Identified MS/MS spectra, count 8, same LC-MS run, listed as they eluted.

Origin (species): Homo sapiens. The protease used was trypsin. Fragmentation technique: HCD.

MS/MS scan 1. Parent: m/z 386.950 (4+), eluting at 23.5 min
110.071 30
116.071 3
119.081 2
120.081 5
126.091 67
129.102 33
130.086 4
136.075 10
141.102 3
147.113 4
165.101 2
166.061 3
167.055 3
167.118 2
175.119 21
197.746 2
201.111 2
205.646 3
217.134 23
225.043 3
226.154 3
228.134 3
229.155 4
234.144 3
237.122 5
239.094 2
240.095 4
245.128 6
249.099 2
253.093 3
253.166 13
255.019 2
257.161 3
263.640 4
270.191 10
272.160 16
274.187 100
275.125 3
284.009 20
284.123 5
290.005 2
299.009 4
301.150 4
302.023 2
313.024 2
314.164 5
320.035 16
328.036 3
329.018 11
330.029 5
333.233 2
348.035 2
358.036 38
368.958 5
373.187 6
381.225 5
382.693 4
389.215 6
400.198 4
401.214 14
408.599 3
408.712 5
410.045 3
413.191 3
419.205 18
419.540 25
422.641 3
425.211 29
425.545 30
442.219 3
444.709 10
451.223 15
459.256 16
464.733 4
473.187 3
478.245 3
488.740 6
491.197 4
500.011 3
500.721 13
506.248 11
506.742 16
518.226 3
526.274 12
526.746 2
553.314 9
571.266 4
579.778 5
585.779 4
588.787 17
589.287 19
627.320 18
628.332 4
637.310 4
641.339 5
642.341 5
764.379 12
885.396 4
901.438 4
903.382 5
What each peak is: 175.119 [y1], 274.187 [y2], 389.215 [y3], 526.274 [y4], 263.640 [y4^2], 627.320 [y5], 314.164 [y5^2], 764.379 [y6], 382.693 [y6^2], 901.438 [y7], 451.223 [y7^2], 301.150 [y7^3], 588.787 [y9^2], 637.310 [y10^2], 425.211 [y10^3], 272.160 [b2], 257.161 [y2-17], 442.219 [y7-18^2], 506.248 [y8-18^2], 506.742 [y8-17^2], 579.778 [y9-18^2], 116.071 [a1], 373.187 [int. PFQ], 413.191 [int. FQH], 491.197 [int. HTHD], 110.071 [imm H], 120.081 [imm F], 425.545 [y10^3+i], 589.287 [y9^2+i]
Proposed peptide: [+42.0106]-TKPFQHHTHDVR [almost certain, 99%]
Source protein: U3 small nucleolar RNA-associated protein 4 homolog (UTP4, Q969X6)
Observed mass: 1543.771 Da

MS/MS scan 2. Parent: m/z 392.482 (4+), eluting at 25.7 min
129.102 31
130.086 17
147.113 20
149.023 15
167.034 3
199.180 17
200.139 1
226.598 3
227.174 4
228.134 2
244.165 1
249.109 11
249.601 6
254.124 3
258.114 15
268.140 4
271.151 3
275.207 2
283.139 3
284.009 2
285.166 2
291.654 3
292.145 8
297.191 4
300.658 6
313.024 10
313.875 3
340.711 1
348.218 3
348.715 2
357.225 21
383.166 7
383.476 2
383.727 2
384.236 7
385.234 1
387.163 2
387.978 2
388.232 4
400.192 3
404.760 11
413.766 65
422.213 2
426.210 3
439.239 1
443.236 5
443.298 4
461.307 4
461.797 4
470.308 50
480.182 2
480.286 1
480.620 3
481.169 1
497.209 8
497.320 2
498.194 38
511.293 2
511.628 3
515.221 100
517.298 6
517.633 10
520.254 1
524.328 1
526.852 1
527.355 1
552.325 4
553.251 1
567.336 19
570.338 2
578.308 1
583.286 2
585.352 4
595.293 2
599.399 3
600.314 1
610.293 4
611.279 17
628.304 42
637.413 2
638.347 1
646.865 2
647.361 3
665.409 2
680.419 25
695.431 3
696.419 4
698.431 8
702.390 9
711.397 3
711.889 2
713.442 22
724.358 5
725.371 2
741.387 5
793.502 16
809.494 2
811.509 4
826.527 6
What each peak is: 147.113 [y1], 275.207 [y2], 443.298 [y4], 599.399 [y5], 713.442 [y6], 357.225 [y6^2], 826.527 [y7], 413.766 [y7^2], 470.308 [y8^2], 313.875 [y8^3], 526.852 [y9^2], 480.286 [y12^3], 285.166 [b2], 400.192 [b3], 515.221 [b4], 258.114 [b4^2], 628.304 [b5], 741.387 [b6], 129.102 [y1-18], 130.086 [y1-17], 696.419 [y6-17], 348.715 [y6-17^2], 809.494 [y7-17], 461.797 [y8-17^2], 268.140 [b2-17], 383.166 [b3-17], 497.209 [b4-18], 498.194 [b4-17], 249.109 [b4-18^2], 249.601 [b4-17^2], 610.293 [b5-18], 611.279 [b5-17], 724.358 [b6-17], 638.347 [b11-17^2], 702.390 [b12-17^2], 387.978 [precursor-18^4], 199.180 [int. IL-28], 200.139 [int. AK], 227.174 [int. IL], 228.134 [int. IN], 271.151 [int. NR], 297.191 [int. PAK], 384.236 [int. INR], 387.163 [int. RDD], 439.239 [int. NRPA], 497.320 [int. LINR], 527.355 [y9^2+i]
Proposed peptide: QRDDILINRPAKK [almost certain, 99%]
Source protein: U3 small nucleolar RNA-associated protein 15 homolog (UTP15, Q8TED0)
Observed mass: 1565.899 Da

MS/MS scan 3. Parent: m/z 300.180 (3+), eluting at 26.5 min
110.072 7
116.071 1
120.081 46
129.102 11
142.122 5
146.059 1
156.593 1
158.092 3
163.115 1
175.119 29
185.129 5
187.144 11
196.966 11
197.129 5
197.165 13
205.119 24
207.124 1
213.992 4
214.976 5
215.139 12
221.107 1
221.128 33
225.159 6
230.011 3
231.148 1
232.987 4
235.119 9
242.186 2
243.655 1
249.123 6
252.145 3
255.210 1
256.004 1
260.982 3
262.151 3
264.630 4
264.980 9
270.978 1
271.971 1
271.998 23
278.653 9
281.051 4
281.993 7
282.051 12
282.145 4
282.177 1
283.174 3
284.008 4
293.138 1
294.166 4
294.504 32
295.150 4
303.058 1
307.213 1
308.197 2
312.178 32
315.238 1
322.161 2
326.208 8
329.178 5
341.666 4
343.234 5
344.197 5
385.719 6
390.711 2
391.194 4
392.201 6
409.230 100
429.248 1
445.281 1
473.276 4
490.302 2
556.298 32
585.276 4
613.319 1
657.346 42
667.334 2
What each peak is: 175.119 [y1], 312.178 [y2], 156.593 [y2^2], 409.230 [y3], 205.119 [y3^2], 556.298 [y4], 278.653 [y4^2], 657.346 [y5], 329.178 [y5^2], 385.719 [y6^2], 242.186 [b2], 343.234 [b3], 490.302 [b4], 158.092 [y1-17], 294.166 [y2-18], 295.150 [y2-17], 392.201 [y3-17], 225.159 [b2-17], 326.208 [b3-17], 163.115 [b3-18^2], 473.276 [b4-17], 315.238 [a3], 294.504 [precursor-17^3], 187.144 [int. IT-28], 197.129 [int. IT-18], 207.124 [int. PH-28], 215.139 [int. IT], 221.128 [int. TF-28], 235.119 [int. PH], 249.123 [int. TF], 110.072 [imm H], 120.081 [imm F]
Proposed peptide: KITFPHR [almost certain, 99%]
Source protein: U3 small nucleolar RNA-associated protein 4 homolog (UTP4, Q969X6)
Observed mass: 897.518 Da

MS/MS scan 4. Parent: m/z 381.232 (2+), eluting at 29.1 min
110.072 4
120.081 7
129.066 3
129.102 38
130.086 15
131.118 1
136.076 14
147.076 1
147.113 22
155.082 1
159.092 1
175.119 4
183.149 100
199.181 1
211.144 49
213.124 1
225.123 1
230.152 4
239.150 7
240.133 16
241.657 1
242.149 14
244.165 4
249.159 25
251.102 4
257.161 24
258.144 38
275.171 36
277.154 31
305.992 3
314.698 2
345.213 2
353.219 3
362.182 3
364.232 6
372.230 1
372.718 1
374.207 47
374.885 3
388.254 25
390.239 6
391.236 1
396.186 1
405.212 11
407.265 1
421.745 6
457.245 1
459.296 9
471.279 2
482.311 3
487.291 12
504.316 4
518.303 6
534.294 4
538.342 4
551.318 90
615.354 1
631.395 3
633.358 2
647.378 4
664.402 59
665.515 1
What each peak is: 147.113 [y1], 275.171 [y2], 388.254 [y3], 551.318 [y4], 664.402 [y5], 211.144 [b2], 374.207 [b3], 487.291 [b4], 615.354 [b5], 129.102 [y1-18], 130.086 [y1-17], 257.161 [y2-18], 258.144 [y2-17], 534.294 [y4-17], 647.378 [y5-17], 183.149 [a2], 459.296 [a4], 372.718 [precursor-17^2], 242.149 [int. IQ], 249.159 [int. LY-28], 277.154 [int. LY], 390.239 [int. LYI], 405.212 [int. YIQ], 136.076 [imm Y]
Proposed peptide: PLYIQK [almost certain, 98%]
Source protein: WD repeat-containing protein 75 (WDR75, Q8IWA0)
Observed mass: 760.449 Da

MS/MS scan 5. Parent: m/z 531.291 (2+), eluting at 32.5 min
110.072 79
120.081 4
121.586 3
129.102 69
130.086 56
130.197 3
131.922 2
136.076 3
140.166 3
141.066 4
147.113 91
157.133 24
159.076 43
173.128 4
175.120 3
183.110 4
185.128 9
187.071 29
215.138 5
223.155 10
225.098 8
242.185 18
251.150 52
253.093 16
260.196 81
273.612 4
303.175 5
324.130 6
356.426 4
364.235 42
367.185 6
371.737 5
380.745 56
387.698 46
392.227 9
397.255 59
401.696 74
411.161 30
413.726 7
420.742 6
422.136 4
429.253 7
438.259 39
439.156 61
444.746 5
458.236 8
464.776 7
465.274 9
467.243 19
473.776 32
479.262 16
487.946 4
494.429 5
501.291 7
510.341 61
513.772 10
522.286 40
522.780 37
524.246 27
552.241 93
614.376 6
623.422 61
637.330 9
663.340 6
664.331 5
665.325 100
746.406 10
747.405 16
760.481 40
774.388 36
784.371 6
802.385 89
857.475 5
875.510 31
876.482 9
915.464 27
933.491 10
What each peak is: 147.113 [y1], 260.196 [y2], 397.255 [y3], 510.341 [y4], 623.422 [y5], 760.481 [y6], 380.745 [y6^2], 875.510 [y7], 438.259 [y7^2], 473.776 [y8^2], 187.071 [b2], 439.156 [b4], 552.241 [b5], 665.325 [b6], 802.385 [b7], 401.696 [b7^2], 915.464 [b8], 458.236 [b8^2], 129.102 [y1-18], 130.086 [y1-17], 242.185 [y2-18], 429.253 [y7-18^2], 464.776 [y8-18^2], 784.371 [b7-18], 159.076 [a2], 411.161 [a4], 524.246 [a5], 637.330 [a6], 774.388 [a7], 522.286 [precursor-18^2], 522.780 [precursor-17^2], 223.155 [int. HL-28], 225.098 [int. DH-28], 251.150 [int. HL], 253.093 [int. DH], 324.130 [int. ADH], 364.235 [int. HLL], 479.262 [int. DHLL], 501.291 [int. HLLH], 110.072 [imm H]
Proposed peptide: N[+0.9840]ADHLLHLK [almost certain, 99%]
Source protein: U3 small nucleolar RNA-associated protein 4 homolog (UTP4, Q969X6)
Observed mass: 1060.567 Da

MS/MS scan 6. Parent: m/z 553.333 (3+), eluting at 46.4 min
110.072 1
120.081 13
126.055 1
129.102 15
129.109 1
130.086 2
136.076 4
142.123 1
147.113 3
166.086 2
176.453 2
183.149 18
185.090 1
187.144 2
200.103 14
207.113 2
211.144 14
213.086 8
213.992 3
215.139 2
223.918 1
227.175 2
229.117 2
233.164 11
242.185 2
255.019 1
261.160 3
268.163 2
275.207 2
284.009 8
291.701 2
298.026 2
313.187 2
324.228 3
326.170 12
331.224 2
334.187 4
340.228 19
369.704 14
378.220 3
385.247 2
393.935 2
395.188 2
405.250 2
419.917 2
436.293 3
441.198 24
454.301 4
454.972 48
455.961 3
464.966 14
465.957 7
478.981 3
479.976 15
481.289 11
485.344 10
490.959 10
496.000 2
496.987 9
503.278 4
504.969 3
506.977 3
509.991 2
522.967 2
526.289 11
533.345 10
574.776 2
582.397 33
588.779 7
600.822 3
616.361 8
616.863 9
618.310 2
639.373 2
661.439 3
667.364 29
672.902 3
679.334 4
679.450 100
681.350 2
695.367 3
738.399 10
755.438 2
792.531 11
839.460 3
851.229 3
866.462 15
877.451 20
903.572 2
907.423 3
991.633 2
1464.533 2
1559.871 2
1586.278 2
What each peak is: 147.113 [y1], 275.207 [y2], 485.344 [y4], 582.397 [y5], 291.701 [y5^2], 679.450 [y6], 340.228 [y6^2], 792.531 [y7], 991.633 [y9], 211.144 [b2], 326.170 [b3], 441.198 [b4], 667.364 [b6], 738.399 [b7], 866.462 [b8], 129.102 [y1-18], 130.086 [y1-17], 903.572 [y8-17], 183.149 [a2], 639.373 [a6], 200.103 [int. AQ], 227.175 [int. II], 229.117 [int. LD], 242.185 [int. IK], 313.187 [int. IAQ], 405.250 [int. LPPP], 436.293 [int. PPIK], 533.345 [int. PPPIK]
Proposed peptide: PLDDIIAQLPPPIKK [almost certain, 99%]
Source protein: U3 small nucleolar RNA-associated protein 4 homolog (UTP4, Q969X6)
Observed mass: 1656.977 Da

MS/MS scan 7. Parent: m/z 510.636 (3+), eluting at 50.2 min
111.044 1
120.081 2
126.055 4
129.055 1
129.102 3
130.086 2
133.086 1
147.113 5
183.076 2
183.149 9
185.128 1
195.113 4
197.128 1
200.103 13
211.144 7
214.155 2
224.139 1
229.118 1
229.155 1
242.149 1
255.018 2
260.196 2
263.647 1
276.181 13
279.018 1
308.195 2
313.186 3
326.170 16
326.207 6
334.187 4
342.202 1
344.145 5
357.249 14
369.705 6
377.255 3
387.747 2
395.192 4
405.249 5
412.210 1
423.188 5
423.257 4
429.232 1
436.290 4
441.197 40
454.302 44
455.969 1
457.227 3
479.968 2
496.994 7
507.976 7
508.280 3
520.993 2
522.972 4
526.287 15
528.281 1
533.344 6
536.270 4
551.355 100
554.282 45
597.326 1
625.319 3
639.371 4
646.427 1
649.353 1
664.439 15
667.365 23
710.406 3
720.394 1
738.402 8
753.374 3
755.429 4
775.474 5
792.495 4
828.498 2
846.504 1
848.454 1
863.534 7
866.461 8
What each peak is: 147.113 [y1], 260.196 [y2], 357.249 [y3], 454.302 [y4], 551.355 [y5], 276.181 [y5^2], 664.439 [y6], 792.495 [y7], 863.534 [y8], 211.144 [b2], 326.170 [b3], 441.197 [b4], 554.282 [b5], 667.365 [b6], 738.402 [b7], 866.461 [b8], 129.102 [y1-18], 130.086 [y1-17], 436.290 [y4-18], 775.474 [y7-17], 846.504 [y8-17], 423.188 [b4-18], 536.270 [b5-18], 649.353 [b6-18], 720.394 [b7-18], 848.454 [b8-18], 183.149 [a2], 526.287 [a5], 639.371 [a6], 710.406 [a7], 185.128 [int. IA], 195.113 [int. PP], 200.103 [int. AQ], 214.155 [int. QL-28], 229.118 [int. LD], 242.149 [int. QL], 308.195 [int. LPP], 313.186 [int. IAQ], 342.202 [int. DII], 344.145 [int. LDD], 405.249 [int. LPPP], 457.227 [int. LDDI]
Proposed peptide: PLDDIIAQLPPPIK [almost certain, 99%]
Source protein: U3 small nucleolar RNA-associated protein 4 homolog (UTP4, Q969X6)
Observed mass: 1528.886 Da

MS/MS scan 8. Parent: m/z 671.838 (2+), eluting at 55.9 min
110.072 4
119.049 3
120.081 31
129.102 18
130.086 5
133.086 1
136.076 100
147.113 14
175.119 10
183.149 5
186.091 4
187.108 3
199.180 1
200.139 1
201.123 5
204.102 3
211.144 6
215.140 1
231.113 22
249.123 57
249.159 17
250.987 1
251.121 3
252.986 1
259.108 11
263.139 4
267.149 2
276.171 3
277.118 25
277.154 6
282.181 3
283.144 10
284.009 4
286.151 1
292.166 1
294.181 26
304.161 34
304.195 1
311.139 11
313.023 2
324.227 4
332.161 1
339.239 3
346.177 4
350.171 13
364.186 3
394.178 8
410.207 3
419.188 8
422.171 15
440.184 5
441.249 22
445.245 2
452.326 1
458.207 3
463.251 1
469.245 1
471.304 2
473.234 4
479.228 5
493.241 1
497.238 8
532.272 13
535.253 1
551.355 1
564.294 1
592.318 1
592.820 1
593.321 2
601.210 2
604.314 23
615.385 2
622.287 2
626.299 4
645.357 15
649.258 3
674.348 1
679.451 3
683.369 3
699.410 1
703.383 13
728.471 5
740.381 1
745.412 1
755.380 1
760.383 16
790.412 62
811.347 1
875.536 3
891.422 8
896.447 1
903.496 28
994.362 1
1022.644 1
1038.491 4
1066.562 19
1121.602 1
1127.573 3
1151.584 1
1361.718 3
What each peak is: 147.113 [y1], 294.181 [y2], 441.249 [y3], 604.314 [y4], 703.383 [y5], 790.412 [y6], 903.496 [y7], 1066.562 [y8], 277.118 [b2], 440.184 [b3], 129.102 [y1-18], 130.086 [y1-17], 276.171 [y2-18], 277.154 [y2-17], 259.108 [b2-18], 422.171 [b3-18], 535.253 [b4-18], 622.287 [b5-18], 249.123 [a2], 187.108 [int. SV], 201.123 [int. LS], 263.139 [int. VY], 283.144 [int. FY-28], 311.139 [int. FY], 332.161 [int. SVY-18], 346.177 [int. YLS-18], 350.171 [int. SVY], 364.186 [int. YLS], 410.207 [int. VYF], 458.207 [int. YFF], 497.238 [int. SVYF], 120.081 [imm F], 136.076 [imm Y]
Proposed peptide: EFYLSVYFFK [almost certain, 99%]
Source protein: WD repeat-containing protein 75 (WDR75, Q8IWA0)
Observed mass: 1341.661 Da